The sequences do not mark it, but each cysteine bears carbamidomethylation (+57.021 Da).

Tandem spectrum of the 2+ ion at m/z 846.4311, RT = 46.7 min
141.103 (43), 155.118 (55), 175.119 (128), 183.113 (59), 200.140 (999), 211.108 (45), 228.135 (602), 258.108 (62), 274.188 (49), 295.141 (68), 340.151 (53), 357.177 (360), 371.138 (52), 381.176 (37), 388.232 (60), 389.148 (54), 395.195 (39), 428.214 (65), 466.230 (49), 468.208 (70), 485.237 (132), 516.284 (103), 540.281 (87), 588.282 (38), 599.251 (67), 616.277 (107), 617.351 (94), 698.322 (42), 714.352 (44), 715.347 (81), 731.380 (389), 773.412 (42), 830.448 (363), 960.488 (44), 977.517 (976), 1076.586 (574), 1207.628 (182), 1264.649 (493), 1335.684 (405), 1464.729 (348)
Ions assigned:
y1 +R 175.119
y2 +V 274.188
y3 +N 388.232
y6 +NTQ 731.380
y7 +V 830.448
y8 +F 977.517
y9 +V 1076.586
y10 +M 1207.628
y11 +G 1264.649
y12 +A 1335.684
y13 +E 1464.729
b2 +NI 228.135
b3 +E 357.177
b4 +A 428.214
b5 +G 485.237
b6 +M 616.277
b7 +V 715.347
y6-NH3 714.352
y8-NH3 960.488
b2-NH3 211.108
b3-NH3 340.151
b5-NH3 468.208
b6-NH3 599.251
b7-NH3 698.322
a2 200.140
a6 588.282
int EAG 258.108
int EAGM 389.148
Suggested sequence: NIEAGMVFVNTQNVR [firm, 99%]
Elemental formula: C72H118N22O23S | Monoisotopic mass: 1690.8461 Da | Bonds covered: 11 of 14 | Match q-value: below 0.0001 | Protein's organism: Photorhabdus laumondii | Measured neutral mass: 1690.848 Da | Residues the ladder does not order: N1-I2, N10-Q12

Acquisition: Sampled organism(s): Photorhabdus laumondii. Enzymatic digestion was performed using trypsin. The experiment used Q Exactive as its mass spectrometer.